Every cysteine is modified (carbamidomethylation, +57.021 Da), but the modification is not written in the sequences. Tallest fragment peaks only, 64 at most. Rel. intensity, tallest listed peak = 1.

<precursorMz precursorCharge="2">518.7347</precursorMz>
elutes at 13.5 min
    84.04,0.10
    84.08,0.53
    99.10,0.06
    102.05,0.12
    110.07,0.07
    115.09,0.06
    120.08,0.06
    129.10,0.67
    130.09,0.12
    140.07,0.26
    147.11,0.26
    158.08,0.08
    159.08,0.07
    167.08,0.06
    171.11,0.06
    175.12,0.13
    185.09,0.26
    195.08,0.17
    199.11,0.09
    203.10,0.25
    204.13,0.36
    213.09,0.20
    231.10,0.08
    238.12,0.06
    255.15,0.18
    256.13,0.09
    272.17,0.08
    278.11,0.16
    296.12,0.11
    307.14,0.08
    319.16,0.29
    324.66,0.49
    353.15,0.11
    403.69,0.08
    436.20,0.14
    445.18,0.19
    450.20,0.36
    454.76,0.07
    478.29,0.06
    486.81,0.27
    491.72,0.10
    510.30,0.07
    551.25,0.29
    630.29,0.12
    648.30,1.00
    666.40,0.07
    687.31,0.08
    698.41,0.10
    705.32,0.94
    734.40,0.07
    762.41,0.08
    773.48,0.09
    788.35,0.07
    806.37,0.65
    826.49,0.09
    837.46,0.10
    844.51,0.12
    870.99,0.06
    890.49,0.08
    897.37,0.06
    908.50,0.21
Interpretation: ETTGPTMDGK
ID confidence: confident
Other candidates: none found
Modifications: none; Precursor error: +0.6 ppm; Bond coverage: 8 of 9; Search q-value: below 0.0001; Neutral mass: 1035.455 Da
Peak identities: 147.11 (y(1)), 204.13 (y(2)), 319.16 (y(3)), 450.20 (y(4)), 551.25 (y(5)), 648.30 (y(6)), 324.66 (y(6)^2+), 705.32 (y(7)), 806.37 (y(8)), 403.69 (y(8)^2+), 231.10 (b(2)), 129.10 (y(1)-H2O), 130.09 (y(1)-NH3), 630.29 (y(6)-H2O), 788.35 (y(8)-H2O), 213.09 (b(2)-H2O), 102.05 (a(1)), 203.10 (a(2)), 159.08 (internal-TG), 171.11 (internal-PT-CO), 199.11 (internal-PT), 238.12 (internal-TGP-H2O), 256.13 (internal-TGP), 445.18 (internal-PTMD), 84.04 (immonium E-H2O), 84.08 (immonium K-NH3)

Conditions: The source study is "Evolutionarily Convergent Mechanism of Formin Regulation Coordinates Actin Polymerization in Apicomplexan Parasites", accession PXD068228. The sample derives from Toxoplasma gondii ME49. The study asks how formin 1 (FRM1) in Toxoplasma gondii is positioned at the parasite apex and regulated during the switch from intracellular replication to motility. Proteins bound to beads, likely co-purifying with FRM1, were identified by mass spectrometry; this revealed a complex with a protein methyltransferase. The sample: strain: ME49; extract: in-gel tryptic digest. Protease used: trypsin. The instrument used was Orbitrap Eclipse.